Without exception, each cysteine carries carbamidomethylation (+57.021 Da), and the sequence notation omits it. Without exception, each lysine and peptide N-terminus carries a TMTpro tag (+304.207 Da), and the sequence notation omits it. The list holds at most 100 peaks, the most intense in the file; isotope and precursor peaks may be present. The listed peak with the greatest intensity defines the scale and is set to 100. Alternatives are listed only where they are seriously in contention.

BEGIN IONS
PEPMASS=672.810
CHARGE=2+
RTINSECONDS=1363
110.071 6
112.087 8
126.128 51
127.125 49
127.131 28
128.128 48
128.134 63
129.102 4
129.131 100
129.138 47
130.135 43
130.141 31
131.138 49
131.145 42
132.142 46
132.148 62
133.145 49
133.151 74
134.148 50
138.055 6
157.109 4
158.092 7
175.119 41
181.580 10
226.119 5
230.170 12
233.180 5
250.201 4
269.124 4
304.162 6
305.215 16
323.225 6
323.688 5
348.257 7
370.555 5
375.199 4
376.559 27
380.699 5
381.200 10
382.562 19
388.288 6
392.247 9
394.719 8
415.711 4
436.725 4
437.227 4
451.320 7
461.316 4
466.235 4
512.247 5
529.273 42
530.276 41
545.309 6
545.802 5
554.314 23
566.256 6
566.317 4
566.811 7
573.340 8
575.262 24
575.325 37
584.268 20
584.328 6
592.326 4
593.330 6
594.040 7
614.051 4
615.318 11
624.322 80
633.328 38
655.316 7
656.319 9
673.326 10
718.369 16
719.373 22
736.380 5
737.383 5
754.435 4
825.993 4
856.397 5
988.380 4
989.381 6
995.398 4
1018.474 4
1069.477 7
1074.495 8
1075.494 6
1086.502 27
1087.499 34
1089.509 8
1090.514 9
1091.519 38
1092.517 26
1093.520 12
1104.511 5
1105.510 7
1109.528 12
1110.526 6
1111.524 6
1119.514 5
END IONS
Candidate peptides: {"SAEGS(ph)PGAER": 0.99}
PTMs: phosphorylation on S5
Formula: C45[13C]7H87N14[15N]2O23P
Theoretical neutral mass: 1343.6043 Da
Explained intensity: 55%
Cleavages seen: 6 of 9
Protein: A-kinase anchor protein 5 (AKAP5, P24588)
Position in protein: 18-27
Residues the ladder does not order: A2-E3, G4-S5, P6-G7
Interpreted peaks: 175.119 = y1 +R; 304.162 = y2 +E; 375.199 = y3 +A; 529.273 = y5 +PG; 392.247 = b1 +S; 592.326 = b3 +AE; 157.109 = y1-H2O; 158.092 = y1-NH3; 512.247 = y5-NH3; 655.316 = y7-H3PO4; 718.369 = b5-H3PO4; 112.087 = R-NH3 immonium; 305.215 = intact tag; 126.128 = reporter; 127.125 = reporter; 127.131 = reporter; 128.128 = reporter; 128.134 = reporter; 129.131 = reporter; 129.138 = reporter; 130.135 = reporter; 130.141 = reporter; 131.138 = reporter; 131.145 = reporter; 132.142 = reporter; 132.148 = reporter; 133.145 = reporter; 133.151 = reporter; 134.148 = reporter

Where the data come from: Organism of origin: Homo sapiens. Proteolysis: trypsin. Instrument: Orbitrap Fusion Lumos (fragmentation by HCD).